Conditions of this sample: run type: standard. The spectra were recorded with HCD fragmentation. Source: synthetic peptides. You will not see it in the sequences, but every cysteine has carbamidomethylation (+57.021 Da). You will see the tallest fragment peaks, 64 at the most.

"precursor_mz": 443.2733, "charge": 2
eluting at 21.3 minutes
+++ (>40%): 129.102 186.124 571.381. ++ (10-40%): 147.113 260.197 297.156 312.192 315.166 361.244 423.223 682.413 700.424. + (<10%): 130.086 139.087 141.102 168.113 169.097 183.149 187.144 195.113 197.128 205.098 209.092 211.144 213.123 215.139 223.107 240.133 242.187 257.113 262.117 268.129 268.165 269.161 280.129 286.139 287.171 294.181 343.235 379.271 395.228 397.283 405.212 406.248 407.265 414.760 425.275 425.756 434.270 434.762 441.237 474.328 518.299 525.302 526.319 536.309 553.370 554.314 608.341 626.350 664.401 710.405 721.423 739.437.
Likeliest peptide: GKEPLTLK
Match confidence: 99%
Other candidates: nothing close
Mods: none | Intensity explained: 84% | Order not fixed by the main ion series: none
What each peak is:
- y1-H2O, 129.102
- y5, 571.381
- b2, 186.124
- y6, 700.424
- y6-H2O, 682.413
- b3, 315.166
- y3, 361.244
- y1, 147.113
- b3-H2O, 297.156
- int(PLT), 312.192
- y2, 260.197
- b2-NH3, 169.097
- y1-NH3, 130.086
- int(PLT-H2O), 294.181
- y4, 474.328
- int(PLTL), 425.275
- y5-H2O, 553.370
- y7(2+), 414.760
- int(PL), 211.144
- int(LT-CO), 187.144
- int(EPLT), 441.237
- b6-H2O, 608.341
- int(LT), 215.139
- int(PL-CO), 183.149
- parent-H2O(2+), 434.270
- b6, 626.350
- parent-NH3(2+), 434.762
- y7-NH3(2+), 406.248
- y3-H2O, 343.235
- a3, 287.171
- b2-H2O, 168.113
- b7, 739.437
- int(LT-H2O), 197.128
- b7-H2O, 721.423
- y2-H2O, 242.187
- b5, 525.302